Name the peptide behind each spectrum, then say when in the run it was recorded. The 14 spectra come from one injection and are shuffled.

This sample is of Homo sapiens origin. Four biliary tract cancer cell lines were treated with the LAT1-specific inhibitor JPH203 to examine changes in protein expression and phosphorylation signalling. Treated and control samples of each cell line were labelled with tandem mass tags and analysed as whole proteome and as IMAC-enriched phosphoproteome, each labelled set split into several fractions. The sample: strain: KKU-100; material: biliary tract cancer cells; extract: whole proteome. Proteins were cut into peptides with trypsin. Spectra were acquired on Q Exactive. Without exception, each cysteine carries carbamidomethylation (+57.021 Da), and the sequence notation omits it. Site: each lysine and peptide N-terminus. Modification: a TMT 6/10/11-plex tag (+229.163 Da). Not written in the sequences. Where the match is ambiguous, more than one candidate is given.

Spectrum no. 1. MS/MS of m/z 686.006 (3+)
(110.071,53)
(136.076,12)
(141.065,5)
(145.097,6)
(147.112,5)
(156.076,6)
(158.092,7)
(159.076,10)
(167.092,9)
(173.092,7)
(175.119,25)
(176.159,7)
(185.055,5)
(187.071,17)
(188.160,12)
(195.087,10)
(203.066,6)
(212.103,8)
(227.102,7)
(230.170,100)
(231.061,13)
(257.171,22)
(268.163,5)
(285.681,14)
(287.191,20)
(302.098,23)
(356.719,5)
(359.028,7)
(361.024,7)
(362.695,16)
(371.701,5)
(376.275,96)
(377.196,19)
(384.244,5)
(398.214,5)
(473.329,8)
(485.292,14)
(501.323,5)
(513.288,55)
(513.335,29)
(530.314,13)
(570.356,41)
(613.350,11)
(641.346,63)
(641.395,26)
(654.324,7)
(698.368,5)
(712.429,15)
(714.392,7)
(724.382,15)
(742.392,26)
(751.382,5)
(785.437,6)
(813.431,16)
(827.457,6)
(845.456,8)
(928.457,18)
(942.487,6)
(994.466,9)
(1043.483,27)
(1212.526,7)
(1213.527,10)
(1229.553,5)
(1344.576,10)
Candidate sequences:
* GPEQTADDADDAAGHK (0.99)
Assignments: 376.275 (y1); 513.335 (y2); 257.171 (y2++); 570.356 (y3); 285.681 (y3++); 641.395 (y4); 712.429 (y5); 356.719 (y5++); 827.457 (y6); 942.487 (y7); 287.191 (b1); 384.244 (b2); 513.288 (b3); 641.346 (b4); 742.392 (b5); 813.431 (b6); 928.457 (b7); 1043.483 (b8); 1229.553 (b10); 1344.576 (b11); 724.382 (b5-H2O); 1212.526 (b10-NH3); 485.292 (a3); 613.350 (a4); 785.437 (a6); 145.097 (int(TA-CO)); 159.076 (int(AD-CO)); 167.092 (int(GH-CO)); 173.092 (int(TA)); 187.071 (int(AD)); 195.087 (int(GH)); 203.066 (int(DD-CO)); 227.102 (int(PE)); 231.061 (int(DD)); 302.098 (int(ADD)); 110.071 (imm. H); 230.170 (cleaved tag); 1213.527 (b10-NH3 isotope)
Retention time: 55.7 min

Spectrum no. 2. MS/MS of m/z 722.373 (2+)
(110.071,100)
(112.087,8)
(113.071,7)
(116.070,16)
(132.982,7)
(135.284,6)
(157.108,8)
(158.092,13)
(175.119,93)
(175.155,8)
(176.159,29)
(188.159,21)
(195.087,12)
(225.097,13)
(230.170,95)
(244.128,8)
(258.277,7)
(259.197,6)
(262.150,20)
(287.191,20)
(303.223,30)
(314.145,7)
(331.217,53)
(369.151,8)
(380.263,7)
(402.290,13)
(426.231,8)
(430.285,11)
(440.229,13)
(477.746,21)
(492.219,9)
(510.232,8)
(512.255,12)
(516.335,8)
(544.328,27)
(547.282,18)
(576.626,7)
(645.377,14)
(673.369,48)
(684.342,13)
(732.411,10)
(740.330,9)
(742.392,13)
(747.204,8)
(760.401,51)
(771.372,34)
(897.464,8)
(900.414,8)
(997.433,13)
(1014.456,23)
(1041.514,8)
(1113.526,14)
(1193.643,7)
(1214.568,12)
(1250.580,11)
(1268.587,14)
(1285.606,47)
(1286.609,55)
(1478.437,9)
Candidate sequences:
* TVNESHGSVER (0.99)
Assignments: 175.119 (y1); 547.282 (y5); 684.342 (y6); 771.372 (y7); 900.414 (y8); 1014.456 (y9); 1113.526 (y10); 331.217 (b1); 430.285 (b2); 544.328 (b3); 673.369 (b4); 760.401 (b5); 897.464 (b6); 477.746 (b7++); 1041.514 (b8); 157.108 (y1-H2O); 158.092 (y1-NH3); 997.433 (y9-NH3); 742.392 (b5-H2O); 440.229 (b6-H2O++); 512.255 (b8-H2O++); 303.223 (a1); 402.290 (a2); 516.335 (a3); 645.377 (a4); 732.411 (a5); 195.087 (int(HG)); 225.097 (int(SH)); 244.128 (int(GSV)); 369.151 (int(SHGS)); 110.071 (imm. H); 112.087 (imm. R-NH3); 230.170 (cleaved tag)
Retention time: 34.9 min

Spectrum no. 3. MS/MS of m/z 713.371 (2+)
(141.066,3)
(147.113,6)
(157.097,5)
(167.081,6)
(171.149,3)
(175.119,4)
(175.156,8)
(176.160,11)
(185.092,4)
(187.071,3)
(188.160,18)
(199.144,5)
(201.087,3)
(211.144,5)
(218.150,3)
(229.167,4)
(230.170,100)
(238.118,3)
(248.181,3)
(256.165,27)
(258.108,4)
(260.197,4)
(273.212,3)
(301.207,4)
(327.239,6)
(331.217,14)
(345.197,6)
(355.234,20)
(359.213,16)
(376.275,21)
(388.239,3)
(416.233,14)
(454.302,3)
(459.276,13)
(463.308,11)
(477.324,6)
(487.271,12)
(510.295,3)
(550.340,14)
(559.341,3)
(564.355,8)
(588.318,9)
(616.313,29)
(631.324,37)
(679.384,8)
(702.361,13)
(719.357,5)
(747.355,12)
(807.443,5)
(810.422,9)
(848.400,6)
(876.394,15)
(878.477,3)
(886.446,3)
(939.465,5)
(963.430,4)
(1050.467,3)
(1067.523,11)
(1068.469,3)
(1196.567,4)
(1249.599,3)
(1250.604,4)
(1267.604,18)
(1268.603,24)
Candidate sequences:
* EGAEMESSK (0.99)
Assignments: 376.275 (y1); 463.308 (y2); 550.340 (y3); 679.384 (y4); 810.422 (y5); 939.465 (y6); 1067.523 (y8); 359.213 (b1); 416.233 (b2); 487.271 (b3); 616.313 (b4); 747.355 (b5); 876.394 (b6); 963.430 (b7); 1050.467 (b8); 331.217 (a1); 388.239 (a2); 459.276 (a3); 588.318 (a4); 719.357 (a5); 848.400 (a6); 258.108 (int(GAE)); 230.170 (cleaved tag)
Retention time: 52.3 min

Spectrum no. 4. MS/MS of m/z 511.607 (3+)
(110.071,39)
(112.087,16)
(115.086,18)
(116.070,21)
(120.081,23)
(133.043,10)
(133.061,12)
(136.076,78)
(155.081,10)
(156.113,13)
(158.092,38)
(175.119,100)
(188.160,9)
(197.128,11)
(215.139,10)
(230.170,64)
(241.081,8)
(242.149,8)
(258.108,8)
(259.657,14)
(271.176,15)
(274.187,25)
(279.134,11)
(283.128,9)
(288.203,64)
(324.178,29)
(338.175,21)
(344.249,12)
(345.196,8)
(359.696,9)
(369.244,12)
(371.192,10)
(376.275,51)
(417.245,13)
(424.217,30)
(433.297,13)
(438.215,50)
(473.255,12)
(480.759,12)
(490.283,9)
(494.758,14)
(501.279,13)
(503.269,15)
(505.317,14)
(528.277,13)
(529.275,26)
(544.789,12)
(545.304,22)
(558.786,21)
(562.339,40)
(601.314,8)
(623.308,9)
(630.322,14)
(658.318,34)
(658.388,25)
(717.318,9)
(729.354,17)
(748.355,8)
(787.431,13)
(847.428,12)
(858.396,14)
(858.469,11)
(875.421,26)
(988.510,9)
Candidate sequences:
* RCEAELQELR (0.99)
Assignments: 175.119 (y1); 288.203 (y2); 417.245 (y3); 545.304 (y4); 658.388 (y5); 787.431 (y6); 858.469 (y7); 338.175 (b3++); 875.421 (b5); 438.215 (b5++); 988.510 (b6); 494.758 (b6++); 558.786 (b7++); 623.308 (b8++); 158.092 (y1-NH3); 271.176 (y2-NH3); 528.277 (y4-NH3); 529.275 (b2-NH3); 658.318 (b3-NH3); 729.354 (b4-NH3); 858.396 (b5-NH3); 847.428 (a5); 242.149 (int(LQ)); 258.108 (int(QE)); 371.192 (int(ELQ)); 112.087 (imm. R-NH3); 133.043 (imm. C(cam)); 230.170 (cleaved tag)
Retention time: 60.1 min

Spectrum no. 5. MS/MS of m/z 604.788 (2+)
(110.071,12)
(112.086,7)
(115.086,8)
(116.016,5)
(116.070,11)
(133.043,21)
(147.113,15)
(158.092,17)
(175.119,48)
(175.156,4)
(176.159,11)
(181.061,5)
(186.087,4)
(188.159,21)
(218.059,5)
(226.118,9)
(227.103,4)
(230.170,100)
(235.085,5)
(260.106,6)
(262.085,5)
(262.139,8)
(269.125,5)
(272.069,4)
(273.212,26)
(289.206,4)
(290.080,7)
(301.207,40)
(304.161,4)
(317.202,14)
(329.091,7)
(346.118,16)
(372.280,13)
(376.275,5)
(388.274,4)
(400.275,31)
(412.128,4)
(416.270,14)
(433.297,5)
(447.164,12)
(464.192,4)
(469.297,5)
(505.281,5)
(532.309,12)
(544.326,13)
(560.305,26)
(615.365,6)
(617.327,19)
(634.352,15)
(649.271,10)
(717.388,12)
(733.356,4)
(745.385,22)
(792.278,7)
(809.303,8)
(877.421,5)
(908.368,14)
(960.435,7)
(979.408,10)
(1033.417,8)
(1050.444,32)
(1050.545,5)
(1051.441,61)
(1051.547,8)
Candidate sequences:
* AVCGQCER (0.99)
Assignments: 175.119 (y1); 304.161 (y2); 464.192 (y3); 649.271 (y5); 809.303 (y6); 908.368 (y7); 301.207 (b1); 400.275 (b2); 560.305 (b3); 617.327 (b4); 745.385 (b5); 158.092 (y1-NH3); 447.164 (y3-NH3); 792.278 (y6-NH3); 273.212 (a1); 372.280 (a2); 532.309 (a3); 717.388 (a5); 346.118 (int(CGQ)); 112.086 (imm. R-NH3); 133.043 (imm. C(cam)); 230.170 (cleaved tag)
Retention time: 35.2 min

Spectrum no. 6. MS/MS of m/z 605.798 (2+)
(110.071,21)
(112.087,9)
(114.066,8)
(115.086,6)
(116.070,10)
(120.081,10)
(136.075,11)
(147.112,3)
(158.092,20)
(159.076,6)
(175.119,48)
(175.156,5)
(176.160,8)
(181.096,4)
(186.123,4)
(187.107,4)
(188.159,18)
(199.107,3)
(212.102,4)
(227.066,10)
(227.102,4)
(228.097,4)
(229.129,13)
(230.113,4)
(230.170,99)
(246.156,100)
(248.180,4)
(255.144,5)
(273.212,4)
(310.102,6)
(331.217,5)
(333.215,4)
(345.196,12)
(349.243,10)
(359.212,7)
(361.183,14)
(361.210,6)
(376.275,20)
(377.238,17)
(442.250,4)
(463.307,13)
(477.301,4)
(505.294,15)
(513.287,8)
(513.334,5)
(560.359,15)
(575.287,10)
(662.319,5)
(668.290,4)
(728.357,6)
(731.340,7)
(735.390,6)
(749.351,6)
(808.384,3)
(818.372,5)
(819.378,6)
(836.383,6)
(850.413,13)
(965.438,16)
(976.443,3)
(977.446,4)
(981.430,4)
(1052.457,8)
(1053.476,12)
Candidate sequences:
* FQTEDDAR (0.99)
Assignments: 175.119 (y1); 246.156 (y2); 361.183 (y3); 377.238 (b1); 505.294 (b2); 735.390 (b4); 850.413 (b5); 965.438 (b6); 158.092 (y1-NH3); 229.129 (y2-NH3); 349.243 (a1); 477.301 (a2); 112.087 (imm. R-NH3); 120.081 (imm. F); 230.170 (cleaved tag)
Retention time: 50.0 min

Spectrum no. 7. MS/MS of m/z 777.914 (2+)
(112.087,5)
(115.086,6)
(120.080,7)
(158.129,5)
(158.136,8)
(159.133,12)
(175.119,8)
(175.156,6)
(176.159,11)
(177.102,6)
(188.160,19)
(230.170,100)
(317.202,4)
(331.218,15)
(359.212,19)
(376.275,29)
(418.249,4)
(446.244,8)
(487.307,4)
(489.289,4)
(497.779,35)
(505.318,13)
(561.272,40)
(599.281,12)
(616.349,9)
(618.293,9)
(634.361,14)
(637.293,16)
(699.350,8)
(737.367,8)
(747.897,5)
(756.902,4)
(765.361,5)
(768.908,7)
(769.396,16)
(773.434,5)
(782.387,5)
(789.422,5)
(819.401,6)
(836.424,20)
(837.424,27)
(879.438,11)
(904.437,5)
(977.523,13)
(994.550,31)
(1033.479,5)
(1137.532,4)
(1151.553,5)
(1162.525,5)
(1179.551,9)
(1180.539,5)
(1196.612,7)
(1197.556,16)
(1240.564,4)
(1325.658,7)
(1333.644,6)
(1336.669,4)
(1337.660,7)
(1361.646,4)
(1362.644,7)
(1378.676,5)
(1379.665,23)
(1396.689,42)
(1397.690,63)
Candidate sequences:
* ESDGFREEK (0.99)
Assignments: 376.275 (y1); 505.318 (y2); 634.361 (y3); 994.550 (y6); 497.779 (y6++); 1196.612 (y8); 359.212 (b1); 446.244 (b2); 561.272 (b3); 618.293 (b4); 765.361 (b5); 1179.551 (b8); 487.307 (y2-H2O); 616.349 (y3-H2O); 773.434 (y4-NH3); 977.523 (y6-NH3); 904.437 (b6-NH3); 1033.479 (b7-NH3); 1162.525 (b8-NH3); 331.218 (a1); 418.249 (a2); 737.367 (a5); 1151.553 (a8); 768.908 (p-H2O++); 769.396 (p-NH3++); 112.087 (imm. R-NH3); 120.080 (imm. F); 230.170 (cleaved tag)
Retention time: 52.9 min

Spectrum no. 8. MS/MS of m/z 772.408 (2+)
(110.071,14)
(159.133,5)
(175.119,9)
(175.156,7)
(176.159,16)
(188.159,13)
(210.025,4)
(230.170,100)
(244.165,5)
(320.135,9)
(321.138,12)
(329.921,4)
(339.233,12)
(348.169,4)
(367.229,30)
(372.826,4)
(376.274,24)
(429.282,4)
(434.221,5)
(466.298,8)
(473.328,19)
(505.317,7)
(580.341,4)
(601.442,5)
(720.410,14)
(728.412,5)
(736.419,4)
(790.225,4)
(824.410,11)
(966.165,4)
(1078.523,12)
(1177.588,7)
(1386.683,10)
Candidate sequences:
* HVNEDSQEK (0.99)
Assignments: 376.274 (y1); 505.317 (y2); 720.410 (y4); 1078.523 (y7); 1177.588 (y8); 367.229 (b1); 466.298 (b2); 580.341 (b3); 824.410 (b5); 339.233 (a1); 110.071 (imm. H); 230.170 (cleaved tag)
Retention time: 37.6 min

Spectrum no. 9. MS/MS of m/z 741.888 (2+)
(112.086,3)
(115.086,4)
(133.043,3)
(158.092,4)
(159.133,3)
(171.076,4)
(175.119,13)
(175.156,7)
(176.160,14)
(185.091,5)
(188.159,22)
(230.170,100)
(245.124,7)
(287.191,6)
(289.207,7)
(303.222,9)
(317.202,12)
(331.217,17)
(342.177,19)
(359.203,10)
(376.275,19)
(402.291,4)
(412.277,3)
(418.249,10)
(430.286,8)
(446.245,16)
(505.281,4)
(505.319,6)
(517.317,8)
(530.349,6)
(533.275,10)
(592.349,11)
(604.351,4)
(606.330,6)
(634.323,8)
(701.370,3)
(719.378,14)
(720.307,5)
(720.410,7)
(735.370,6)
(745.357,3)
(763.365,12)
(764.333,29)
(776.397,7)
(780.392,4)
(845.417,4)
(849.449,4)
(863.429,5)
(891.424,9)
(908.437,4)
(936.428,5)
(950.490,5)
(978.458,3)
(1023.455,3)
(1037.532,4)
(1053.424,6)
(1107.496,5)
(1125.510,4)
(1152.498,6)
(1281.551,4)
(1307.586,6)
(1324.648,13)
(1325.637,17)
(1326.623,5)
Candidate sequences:
* SESTEQSEK (0.99)
Assignments: 376.275 (y1); 505.319 (y2); 592.349 (y3); 720.410 (y4); 849.449 (y5); 950.490 (y6); 1037.532 (y7); 317.202 (b1); 446.245 (b2); 533.275 (b3); 634.323 (b4); 763.365 (b5); 891.424 (b6); 978.458 (b7); 1107.496 (b8); 745.357 (b5-H2O); 289.207 (a1); 418.249 (a2); 505.281 (a3); 606.330 (a4); 735.370 (a5); 863.429 (a6); 230.170 (cleaved tag)
Probable co-eluting peptide: TVSSDGCSTPSR, 2+, precursor 741.86. Ions: 175.119 (y1); 359.203 (y3); 430.286 (b2); 517.317 (b3); 604.351 (b4); 719.378 (b5); 764.333 (y7); 776.397 (b6); 936.428 (b7); 1023.455 (b8); 1053.424 (y10); 1152.498 (y11)
Retention time: 39.5 min

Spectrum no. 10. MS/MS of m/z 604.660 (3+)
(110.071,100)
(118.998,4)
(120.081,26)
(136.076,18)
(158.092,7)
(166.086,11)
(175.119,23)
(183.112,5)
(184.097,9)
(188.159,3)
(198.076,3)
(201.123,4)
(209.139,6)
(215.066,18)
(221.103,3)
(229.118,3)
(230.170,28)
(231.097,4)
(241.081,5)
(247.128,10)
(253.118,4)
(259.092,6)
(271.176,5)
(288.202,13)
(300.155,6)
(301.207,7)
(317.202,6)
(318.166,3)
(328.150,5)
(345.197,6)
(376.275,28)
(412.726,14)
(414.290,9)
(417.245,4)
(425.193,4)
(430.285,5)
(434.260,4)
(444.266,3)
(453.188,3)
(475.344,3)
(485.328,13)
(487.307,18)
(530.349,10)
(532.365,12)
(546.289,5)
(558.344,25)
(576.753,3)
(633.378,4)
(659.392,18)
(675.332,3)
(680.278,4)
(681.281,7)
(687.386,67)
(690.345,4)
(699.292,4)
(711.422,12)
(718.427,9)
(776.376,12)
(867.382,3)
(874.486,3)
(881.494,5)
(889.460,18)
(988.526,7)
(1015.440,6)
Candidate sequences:
* SLGAEHVITEEELR (0.99)
Assignments: 175.119 (y1); 288.202 (y2); 417.245 (y3); 546.289 (y4); 675.332 (y5); 776.376 (y6); 889.460 (y7); 988.526 (y8); 317.202 (b1); 430.285 (b2); 487.307 (b3); 558.344 (b4); 687.386 (b5); 412.726 (b6++); 158.092 (y1-NH3); 271.176 (y2-NH3); 530.349 (a4); 659.392 (a5); 231.097 (int(TE)); 241.081 (int(EE-H2O)); 259.092 (int(EE)); 110.071 (imm. H); 230.170 (cleaved tag)
Retention time: 82.8 min

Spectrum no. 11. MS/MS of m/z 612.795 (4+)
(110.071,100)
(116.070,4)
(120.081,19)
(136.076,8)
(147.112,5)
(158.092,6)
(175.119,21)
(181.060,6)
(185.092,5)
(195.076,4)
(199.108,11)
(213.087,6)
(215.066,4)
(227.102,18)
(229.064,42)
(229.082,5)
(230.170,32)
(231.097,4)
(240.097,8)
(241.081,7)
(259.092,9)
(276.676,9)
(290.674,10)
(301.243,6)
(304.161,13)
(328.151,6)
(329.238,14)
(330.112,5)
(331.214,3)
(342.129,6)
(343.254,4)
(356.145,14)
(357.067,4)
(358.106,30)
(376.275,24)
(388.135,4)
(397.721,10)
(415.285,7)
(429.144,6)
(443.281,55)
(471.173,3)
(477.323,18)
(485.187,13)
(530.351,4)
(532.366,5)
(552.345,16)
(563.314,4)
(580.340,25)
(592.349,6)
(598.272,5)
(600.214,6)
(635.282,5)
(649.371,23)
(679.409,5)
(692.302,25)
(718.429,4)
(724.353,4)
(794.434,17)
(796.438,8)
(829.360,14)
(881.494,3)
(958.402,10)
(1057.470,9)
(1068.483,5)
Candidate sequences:
* VNHVDPEEEIVEHGAMEER (0.99)
Assignments: 175.119 (y1); 304.161 (y2); 635.282 (y5); 692.302 (y6); 829.360 (y7); 958.402 (y8); 1057.470 (y9); 329.238 (b1); 443.281 (b2); 580.340 (b3); 290.674 (b3++); 679.409 (b4); 794.434 (b5); 397.721 (b5++); 158.092 (y1-NH3); 563.314 (b3-NH3); 301.243 (a1); 415.285 (a2); 552.345 (a3); 185.092 (int(DP-CO)); 199.108 (int(PE-CO)); 213.087 (int(DP)); 227.102 (int(PE)); 231.097 (int(EE-CO)); 241.081 (int(EE-H2O)); 259.092 (int(EE)); 342.129 (int(DPE)); 356.145 (int(PEE)); 388.135 (int(EEE)); 471.173 (int(DPEE)); 485.187 (int(PEEE)); 598.272 (int(PEEEI)); 110.071 (imm. H); 230.170 (cleaved tag)
Retention time: 82.9 min

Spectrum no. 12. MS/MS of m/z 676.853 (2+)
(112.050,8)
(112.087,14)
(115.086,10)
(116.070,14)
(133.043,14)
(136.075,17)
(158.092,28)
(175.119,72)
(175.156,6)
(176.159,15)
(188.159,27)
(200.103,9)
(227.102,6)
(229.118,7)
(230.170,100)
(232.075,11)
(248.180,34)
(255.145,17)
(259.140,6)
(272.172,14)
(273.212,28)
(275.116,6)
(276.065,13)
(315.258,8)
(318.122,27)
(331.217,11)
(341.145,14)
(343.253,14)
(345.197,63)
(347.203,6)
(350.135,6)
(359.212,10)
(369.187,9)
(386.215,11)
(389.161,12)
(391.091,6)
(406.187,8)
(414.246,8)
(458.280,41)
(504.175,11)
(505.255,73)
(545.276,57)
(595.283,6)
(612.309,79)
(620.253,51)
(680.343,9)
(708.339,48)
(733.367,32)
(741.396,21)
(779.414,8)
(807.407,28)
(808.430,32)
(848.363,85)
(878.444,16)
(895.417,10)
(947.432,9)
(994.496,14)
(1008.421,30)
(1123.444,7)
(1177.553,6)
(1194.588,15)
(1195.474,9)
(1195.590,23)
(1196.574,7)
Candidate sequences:
* EADYVAQATR (0.95)
Assignments: 175.119 (y1); 347.203 (y3); 808.430 (y7); 994.496 (y9); 359.212 (b1); 545.276 (b3); 708.339 (b4); 807.407 (b5); 878.444 (b6); 158.092 (y1-NH3); 259.140 (y2-NH3); 331.217 (a1); 680.343 (a4); 779.414 (a5); 350.135 (int(ADY)); 112.087 (imm. R-NH3); 136.075 (imm. Y); 230.170 (cleaved tag)
Retention time: 60.9 min

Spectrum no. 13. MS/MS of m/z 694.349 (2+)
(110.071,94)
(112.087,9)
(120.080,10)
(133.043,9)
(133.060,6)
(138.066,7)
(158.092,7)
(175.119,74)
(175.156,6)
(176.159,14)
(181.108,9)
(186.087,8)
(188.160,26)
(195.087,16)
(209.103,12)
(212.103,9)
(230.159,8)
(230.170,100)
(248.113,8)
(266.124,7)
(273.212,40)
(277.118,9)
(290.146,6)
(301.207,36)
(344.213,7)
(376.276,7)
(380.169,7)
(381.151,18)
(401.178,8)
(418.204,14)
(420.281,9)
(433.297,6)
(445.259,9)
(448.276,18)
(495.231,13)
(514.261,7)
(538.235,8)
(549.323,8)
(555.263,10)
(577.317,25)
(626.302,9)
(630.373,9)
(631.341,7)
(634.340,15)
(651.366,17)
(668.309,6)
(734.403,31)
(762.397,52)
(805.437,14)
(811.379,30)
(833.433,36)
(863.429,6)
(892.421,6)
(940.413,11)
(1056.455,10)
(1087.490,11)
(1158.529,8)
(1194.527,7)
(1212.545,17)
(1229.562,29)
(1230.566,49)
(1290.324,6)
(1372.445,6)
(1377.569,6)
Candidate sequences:
* AFEGQAHGADR (0.99)
Assignments: 175.119 (y1); 290.146 (y2); 418.204 (y4); 555.263 (y5); 626.302 (y6); 811.379 (y8); 940.413 (y9); 1087.490 (y10); 301.207 (b1); 448.276 (b2); 577.317 (b3); 634.340 (b4); 762.397 (b5); 833.433 (b6); 514.261 (b8++); 158.092 (y1-NH3); 401.178 (y4-NH3); 538.235 (y5-NH3); 273.212 (a1); 420.281 (a2); 549.323 (a3); 734.403 (a5); 805.437 (a6); 181.108 (int(AH-CO)); 186.087 (int(GQ)); 195.087 (int(HG)); 209.103 (int(AH)); 266.124 (int(AHG)); 277.118 (int(FE)); 381.151 (int(HGAD)); 110.071 (imm. H); 112.087 (imm. R-NH3); 120.080 (imm. F); 230.170 (cleaved tag)
Retention time: 39.9 min

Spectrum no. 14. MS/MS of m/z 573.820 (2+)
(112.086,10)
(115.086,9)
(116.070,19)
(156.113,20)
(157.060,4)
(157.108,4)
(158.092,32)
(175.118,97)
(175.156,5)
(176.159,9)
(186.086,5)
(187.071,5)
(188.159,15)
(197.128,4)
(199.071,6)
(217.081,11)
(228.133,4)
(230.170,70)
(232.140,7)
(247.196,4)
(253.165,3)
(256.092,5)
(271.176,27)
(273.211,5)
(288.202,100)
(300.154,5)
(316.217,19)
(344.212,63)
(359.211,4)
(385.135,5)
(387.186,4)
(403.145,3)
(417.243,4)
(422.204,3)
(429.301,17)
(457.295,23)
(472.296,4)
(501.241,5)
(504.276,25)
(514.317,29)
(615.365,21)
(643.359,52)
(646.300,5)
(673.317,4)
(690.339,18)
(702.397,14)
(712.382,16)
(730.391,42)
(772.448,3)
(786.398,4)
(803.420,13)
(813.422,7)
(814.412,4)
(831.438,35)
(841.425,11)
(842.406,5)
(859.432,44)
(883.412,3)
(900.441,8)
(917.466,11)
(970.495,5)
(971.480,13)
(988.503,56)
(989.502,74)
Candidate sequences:
* NLGESEIR (0.99)
Assignments: 175.118 (y1); 288.202 (y2); 417.243 (y3); 504.276 (y4); 690.339 (y6); 803.420 (y7); 344.212 (b1); 457.295 (b2); 514.317 (b3); 643.359 (b4); 730.391 (b5); 859.432 (b6); 157.108 (y1-H2O); 158.092 (y1-NH3); 271.176 (y2-NH3); 673.317 (y6-NH3); 786.398 (y7-NH3); 712.382 (b5-H2O); 841.425 (b6-H2O); 842.406 (b6-NH3); 316.217 (a1); 429.301 (a2); 615.365 (a4); 702.397 (a5); 831.438 (a6); 187.071 (int(GE)); 199.071 (int(ES-H2O)); 217.081 (int(ES)); 300.154 (int(LGE)); 387.186 (int(LGES)); 403.145 (int(GESE)); 112.086 (imm. R-NH3); 230.170 (cleaved tag)
Retention time: 58.4 min